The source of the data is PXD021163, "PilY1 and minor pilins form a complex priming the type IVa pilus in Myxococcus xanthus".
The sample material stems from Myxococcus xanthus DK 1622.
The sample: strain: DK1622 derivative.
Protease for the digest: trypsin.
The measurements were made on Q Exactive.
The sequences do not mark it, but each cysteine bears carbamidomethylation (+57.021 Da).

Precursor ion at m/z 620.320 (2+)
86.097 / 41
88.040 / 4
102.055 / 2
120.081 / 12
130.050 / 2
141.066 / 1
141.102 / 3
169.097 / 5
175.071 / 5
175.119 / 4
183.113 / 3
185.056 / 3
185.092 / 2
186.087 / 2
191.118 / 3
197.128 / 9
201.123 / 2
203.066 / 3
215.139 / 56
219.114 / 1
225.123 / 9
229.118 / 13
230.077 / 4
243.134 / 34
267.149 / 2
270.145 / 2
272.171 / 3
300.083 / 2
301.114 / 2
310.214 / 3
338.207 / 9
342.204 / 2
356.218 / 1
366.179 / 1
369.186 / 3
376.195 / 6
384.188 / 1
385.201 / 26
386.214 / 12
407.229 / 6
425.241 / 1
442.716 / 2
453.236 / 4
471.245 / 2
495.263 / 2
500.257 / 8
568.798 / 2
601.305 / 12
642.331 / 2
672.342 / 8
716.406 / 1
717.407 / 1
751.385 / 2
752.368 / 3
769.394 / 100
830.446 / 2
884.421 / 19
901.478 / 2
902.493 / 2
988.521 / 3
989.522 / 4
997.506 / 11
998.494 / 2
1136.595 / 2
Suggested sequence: ELLDPATNPNR
Estimated confidence: 99%
Modifications: none; Elemental formula: C52H86N16O19; Theoretical neutral mass: 1238.6255 Da; Intensity explained: 81%; Cleavages seen: 8 of 10; Precursor neutral mass: 1238.625 Da; Order not shown by the fragments: E1-L2, P9-N10
Interpreted peaks: 86.097 is immonium L/I, 88.040 is immonium D, 102.055 is a1, 141.102 is internal PA-CO, 169.097 is internal PA, 175.119 is y1, 201.123 is internal LD-CO, 215.139 is a2, 225.123 is b2-H2O, 229.118 is internal LD, 243.134 is b2, 270.145 is internal PAT, 338.207 is b3-H2O, 342.204 is internal LLD, 356.218 is b3, 369.186 is y3-NH3, 376.195 is y7-H2O++, 384.188 is internal PATN, 385.201 is y7++, 386.214 is y3, 442.716 is y8++, 453.236 is b4-H2O, 471.245 is b4, 500.257 is y4, 601.305 is y5, 672.342 is y6, 751.385 is y7-H2O, 752.368 is y7-NH3, 769.394 is y7, 884.421 is y8, 997.506 is y9